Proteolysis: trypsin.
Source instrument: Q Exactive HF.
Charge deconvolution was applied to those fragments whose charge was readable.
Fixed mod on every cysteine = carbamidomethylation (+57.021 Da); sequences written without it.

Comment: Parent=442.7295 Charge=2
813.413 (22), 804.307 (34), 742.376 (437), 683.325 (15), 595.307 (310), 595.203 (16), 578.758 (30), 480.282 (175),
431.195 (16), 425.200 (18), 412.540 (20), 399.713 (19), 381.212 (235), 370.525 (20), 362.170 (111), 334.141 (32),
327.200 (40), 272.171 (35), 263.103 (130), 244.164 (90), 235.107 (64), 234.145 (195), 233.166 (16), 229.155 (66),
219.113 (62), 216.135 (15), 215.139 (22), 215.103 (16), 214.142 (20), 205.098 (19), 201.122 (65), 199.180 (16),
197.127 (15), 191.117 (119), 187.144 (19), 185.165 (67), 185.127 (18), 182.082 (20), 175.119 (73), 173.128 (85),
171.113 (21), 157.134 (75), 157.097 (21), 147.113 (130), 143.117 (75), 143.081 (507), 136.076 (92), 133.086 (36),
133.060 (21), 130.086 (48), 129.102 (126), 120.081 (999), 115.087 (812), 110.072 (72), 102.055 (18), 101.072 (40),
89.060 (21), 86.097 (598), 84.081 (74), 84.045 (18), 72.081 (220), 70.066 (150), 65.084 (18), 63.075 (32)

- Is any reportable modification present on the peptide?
  Modifications to report: none.

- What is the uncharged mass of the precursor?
  Result 883.444 Da; calc: (m/z − 1.00728) × 2.

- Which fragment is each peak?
  147.11 (y1+ +K), 234.15 (y2+ +S), 381.21 (y3+ +F), 480.28 (y4+ +V), 595.31 (y5+ +D), 742.38 (y6+ +F), 813.41 (y7+ +A), 143.08 (b2+ +AA), 129.10 (y1-H2O+), 130.09 (y1-NH3+), 216.14 (y2-H2O+), 115.09 (a2+), 191.12 (internal-AF-CO), 215.10 (internal-DV), 219.11 (internal-AF), 235.11 (internal-FS), 263.10 (internal-FD), 334.14 (internal-AFD), 362.17 (internal-FDV), 72.08 (V immonium), 84.08 (K-NH3 immonium), 120.08 (F immonium)

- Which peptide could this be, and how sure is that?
  * AAFDVFSK (99%)

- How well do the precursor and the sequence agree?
  Against the calculated m/z of 442.7293, the error is +0.5 ppm.

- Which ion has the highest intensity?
  The ion observed at m/z 120.081 is F immonium. It represents the immonium ion of phenylalanine.